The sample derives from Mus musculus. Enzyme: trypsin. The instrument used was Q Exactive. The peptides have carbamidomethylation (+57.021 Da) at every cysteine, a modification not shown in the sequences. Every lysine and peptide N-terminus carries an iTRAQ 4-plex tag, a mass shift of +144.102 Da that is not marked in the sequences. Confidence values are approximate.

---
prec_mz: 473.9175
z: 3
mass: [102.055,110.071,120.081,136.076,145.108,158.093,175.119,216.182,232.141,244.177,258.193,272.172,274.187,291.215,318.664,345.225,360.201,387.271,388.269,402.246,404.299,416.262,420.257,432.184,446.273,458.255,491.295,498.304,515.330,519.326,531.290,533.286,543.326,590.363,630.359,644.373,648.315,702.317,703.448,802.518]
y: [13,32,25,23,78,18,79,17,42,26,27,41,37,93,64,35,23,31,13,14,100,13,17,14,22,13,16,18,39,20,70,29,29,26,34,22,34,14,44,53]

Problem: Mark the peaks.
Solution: y1 +R at 175.119 | y2 +V at 274.187 | y3 +L at 387.271 | y4 +Q at 515.330 | y5 +E at 644.373 | b1 +L at 258.193 | b4 +MSG at 533.286 | b5 +D at 648.315 | y1-NH3 at 158.093 | y4-NH3 at 498.304 | b3-H2O at 458.255 | imm. E at 102.055 | tag ion at 145.108

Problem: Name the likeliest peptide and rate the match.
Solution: LMSGDQEQLVR [very strong, 99%]

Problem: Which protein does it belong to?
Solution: Cation channel sperm-associated protein 2 (Catsper2, A2ARP9), residues 54 to 64.

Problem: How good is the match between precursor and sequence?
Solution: theoretical_mz=473.9176; error=-0.2 ppm.